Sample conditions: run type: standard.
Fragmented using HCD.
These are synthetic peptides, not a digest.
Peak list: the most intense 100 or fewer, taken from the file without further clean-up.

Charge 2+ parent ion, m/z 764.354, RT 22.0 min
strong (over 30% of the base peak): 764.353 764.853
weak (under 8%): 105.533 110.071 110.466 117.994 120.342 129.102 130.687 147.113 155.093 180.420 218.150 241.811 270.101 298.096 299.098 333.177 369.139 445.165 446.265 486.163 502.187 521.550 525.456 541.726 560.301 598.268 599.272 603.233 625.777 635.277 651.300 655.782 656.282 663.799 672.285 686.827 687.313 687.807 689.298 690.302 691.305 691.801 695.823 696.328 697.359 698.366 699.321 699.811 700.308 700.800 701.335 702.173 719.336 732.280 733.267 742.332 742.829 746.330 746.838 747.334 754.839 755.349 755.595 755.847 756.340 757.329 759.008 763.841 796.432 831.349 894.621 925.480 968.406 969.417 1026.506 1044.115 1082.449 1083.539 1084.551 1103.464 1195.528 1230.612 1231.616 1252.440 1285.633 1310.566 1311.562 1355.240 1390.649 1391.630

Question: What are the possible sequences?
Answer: HC[+57.0215]FGTEVHNLDAK, 0.99

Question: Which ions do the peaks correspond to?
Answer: 110.071 imm H | 129.102 y_1-H2O | 147.113 y_1 | 218.150 y_2 | 270.101 a_2 | 298.096 b_2 | 299.098 b_2 iso1 | 333.177 y_3 | 445.165 b_3 | 446.265 y_4 | 502.187 b_4 | 541.726 b_9^2+ | 560.301 y_5 | 598.268 b_10^2+ | 603.233 b_5 | 655.782 b_11^2+ | 656.282 b_11^2+ iso1 | 686.827 y_12-H2O^2+ | 687.313 y_12-NH3^2+ | 691.305 b_12^2+ | 691.801 b_12^2+ iso1 | 695.823 y_12^2+ | 696.328 y_12^2+ iso1 | 697.359 y_6 | 698.366 y_6 iso1 | 732.280 b_6 | 755.349 precursor-H2O^2+ | 755.847 precursor-H2O^2+ iso1 | 764.353 precursor^2+ | 764.853 precursor^2+ iso1 | 796.432 y_7 | 831.349 b_7 | 925.480 y_8 | 968.406 b_8 | 969.417 b_8 iso1 | 1026.506 y_9 | 1082.449 b_9 | 1083.539 y_10 | 1084.551 y_10 iso1 | 1195.528 b_10 | 1230.612 y_11 | 1231.616 y_11 iso1 | 1310.566 b_11 | 1311.562 b_11 iso1 | 1390.649 y_12

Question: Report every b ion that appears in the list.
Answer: b2, b3, b4, b5, b6, b7, b8, b9, b10, b11 and b12.

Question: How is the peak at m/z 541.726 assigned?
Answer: At m/z 541.726: b_9^2+, corresponding to the first 9 residues (HCFGTEVHN), charge 2+.

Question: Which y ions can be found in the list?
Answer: y1, y2, y3, y4, y5, y6, y7, y8, y9, y10, y11 and y12.